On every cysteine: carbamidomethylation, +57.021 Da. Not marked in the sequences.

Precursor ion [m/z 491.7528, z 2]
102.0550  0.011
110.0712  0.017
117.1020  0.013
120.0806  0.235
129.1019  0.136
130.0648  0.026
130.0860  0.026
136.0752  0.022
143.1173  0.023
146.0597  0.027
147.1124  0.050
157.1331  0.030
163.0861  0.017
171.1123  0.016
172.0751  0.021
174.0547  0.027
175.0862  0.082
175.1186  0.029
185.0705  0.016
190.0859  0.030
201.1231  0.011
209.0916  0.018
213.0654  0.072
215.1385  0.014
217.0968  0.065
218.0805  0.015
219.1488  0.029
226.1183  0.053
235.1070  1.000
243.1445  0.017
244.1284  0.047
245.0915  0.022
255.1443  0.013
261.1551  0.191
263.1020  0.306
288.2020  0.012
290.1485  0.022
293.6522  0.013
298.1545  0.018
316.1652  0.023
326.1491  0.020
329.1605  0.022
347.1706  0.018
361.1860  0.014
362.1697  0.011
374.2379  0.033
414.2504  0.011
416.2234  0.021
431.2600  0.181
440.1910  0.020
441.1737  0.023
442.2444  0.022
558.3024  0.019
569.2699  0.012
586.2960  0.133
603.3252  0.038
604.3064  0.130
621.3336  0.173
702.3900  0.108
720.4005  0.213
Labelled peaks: y1 147.1124, y2 261.1551, y3 374.2379, y4 431.2600, y5 621.3336, y6 720.4005, b2 263.1020, b3 362.1697, y1-H2O 129.1019, y1-NH3 130.0860, y2-H2O 243.1445, y2-NH3 244.1284, y5-NH3 604.3064, b2-H2O 245.0915, a2 235.1070, int(GL-CO) 143.1173, int(GL) 171.1123, int(VW[Trp->Kynurenin]) 290.1485, int(VW[Trp->Kynurenin]G) 347.1706, int(W[Trp->Kynurenin]GL) 361.1860, immonium F 120.0806
Match: DFVW[Trp->Kynurenin]GLNK
Match confidence: 90%
PTMs: oxidation to kynurenine on W4; Molecular formula: C46H67N11O13; Theoretical neutral mass: 981.4920 Da; Intensity explained: 71%; Bond coverage: 6 of 7; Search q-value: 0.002; Protein's organism: Homo sapiens; Observed mass: 981.491 Da; Order not shown by the fragments: D1-F2

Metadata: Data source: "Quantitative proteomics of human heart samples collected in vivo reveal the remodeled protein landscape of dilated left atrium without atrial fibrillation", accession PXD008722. Organism: Homo sapiens. Sample conditions: material: right atrium biopsy; clinical group: mitral valve regurgitation; fraction: 12. The digesting enzyme was trypsin. Run on Q Exactive, fragmented with HCD.